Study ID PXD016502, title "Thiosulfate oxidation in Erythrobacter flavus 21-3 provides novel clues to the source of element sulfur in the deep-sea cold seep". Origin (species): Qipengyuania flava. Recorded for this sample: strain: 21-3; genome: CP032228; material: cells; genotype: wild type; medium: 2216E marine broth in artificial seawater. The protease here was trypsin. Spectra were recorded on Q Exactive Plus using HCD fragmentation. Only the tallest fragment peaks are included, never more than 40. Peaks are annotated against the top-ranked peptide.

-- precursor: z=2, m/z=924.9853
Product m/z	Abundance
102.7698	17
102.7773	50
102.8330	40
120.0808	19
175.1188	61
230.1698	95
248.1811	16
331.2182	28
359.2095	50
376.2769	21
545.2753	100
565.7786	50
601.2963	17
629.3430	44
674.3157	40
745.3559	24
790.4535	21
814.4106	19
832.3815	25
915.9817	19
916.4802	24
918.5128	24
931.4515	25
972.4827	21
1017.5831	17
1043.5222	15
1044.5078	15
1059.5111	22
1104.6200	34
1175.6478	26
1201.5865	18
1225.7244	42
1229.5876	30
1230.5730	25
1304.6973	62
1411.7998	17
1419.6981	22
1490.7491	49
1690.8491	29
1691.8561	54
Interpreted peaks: y1 175.12; y8 790.45; y9 918.51; y10 1017.58; y11 1104.62; y12 1175.65; y13 1304.70; b1 359.21; b3 545.28; b4 674.32; b5 745.36; b6 832.38; b7 931.45; b8 1059.51; b10 1201.59; b12 1419.70; a1 331.22; precursor-18^2 915.98; precursor-17^2 916.48; imm F 120.08; cleaved tag 230.17
First choice: (+229.16)-EADEASVQAAFAAIAR [confident]
Mods: a TMT 6/10/11-plex tag on the N-terminus | Molecular formula: C77[13C]4H130N21[15N]O27 | Error: -1.1 ppm | Matched intensity: 57% | Bond coverage: 10 of 15 | Source protein: Uncharacterized protein (D0Y83_00065, A0A5P6N776) | Protein positions: 114-129 | Residues whose order the peaks leave open: A2-D3, F11-A12, A13-A15